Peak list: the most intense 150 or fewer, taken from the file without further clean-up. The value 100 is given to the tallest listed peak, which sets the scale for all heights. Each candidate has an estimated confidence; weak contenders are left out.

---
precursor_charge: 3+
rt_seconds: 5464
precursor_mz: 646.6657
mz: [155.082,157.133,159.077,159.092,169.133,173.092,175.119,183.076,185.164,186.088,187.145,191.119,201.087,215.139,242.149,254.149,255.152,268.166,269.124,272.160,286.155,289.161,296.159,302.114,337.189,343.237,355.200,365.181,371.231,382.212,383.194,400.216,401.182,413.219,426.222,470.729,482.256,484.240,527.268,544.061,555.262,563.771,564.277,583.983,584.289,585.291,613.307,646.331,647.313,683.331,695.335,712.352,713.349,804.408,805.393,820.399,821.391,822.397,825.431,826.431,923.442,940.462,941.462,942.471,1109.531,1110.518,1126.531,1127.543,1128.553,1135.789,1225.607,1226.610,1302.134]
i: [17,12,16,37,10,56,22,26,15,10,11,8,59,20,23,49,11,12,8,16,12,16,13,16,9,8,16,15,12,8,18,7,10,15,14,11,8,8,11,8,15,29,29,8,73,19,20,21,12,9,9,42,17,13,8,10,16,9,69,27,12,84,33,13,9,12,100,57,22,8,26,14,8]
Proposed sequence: EALQGTLVWDLQGTHNR (very high, 99%)
Modified residues: none
Elemental formula: C84H132N26O27
Calculated monoisotopic mass: 1936.9755 Da
Explained intensity: 78%
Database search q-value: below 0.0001
From protein: UDP-N-acetylmuramate--L-alanyl-gamma-D-glutamyl-meso-2,6-diaminoheptandioate ligase (mpl, Q1LIU4)
Position in protein: 286-302
Organism: Cupriavidus metallidurans
Observed mass: 1936.975 Da
Explained peaks: y1 (175.119), y2 (289.161), y3 (426.222), y4 (527.268), y5 (584.289), y6 (712.352), y7 (825.431), y7++ (413.219), y8 (940.462), y8++ (470.729), y9 (1126.531), y9++ (563.771), y10 (1225.607), y10++ (613.307), b2 (201.087), y9-NH3++ (555.262), y14-NH3++ (804.408), b2-H2O (183.076), b3-H2O (296.159), a2 (173.092), internal GT (159.077), internal QG (186.088), internal TL-CO (187.145), internal TL (215.139), internal LQ (242.149), internal GTL-H2O (254.149), internal GTL (272.160), internal VW (286.155), internal WD (302.114), internal GTLV (371.231), internal LQGT (400.216), internal VWD (401.182), immonium W (159.092), internal GTL-H2O M+1 (255.152), y9++ M+1 (564.277), y5 M+1 (585.291), y6 M+1 (713.349), y7 M+1 (826.431), y8 M+1 (941.462), y8 M+2 (942.471), y9 M+1 (1127.543), y9 M+2 (1128.553), y10 M+1 (1226.610)

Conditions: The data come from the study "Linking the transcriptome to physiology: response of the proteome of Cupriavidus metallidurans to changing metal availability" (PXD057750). Sampled organism(s): Cupriavidus metallidurans CH34. The sample: medium: Tris-buffered mineral salt medium with sodium gluconate. Protease: trypsin. Acquisition details: instrument Orbitrap Exploris 480, fragmentation HCD.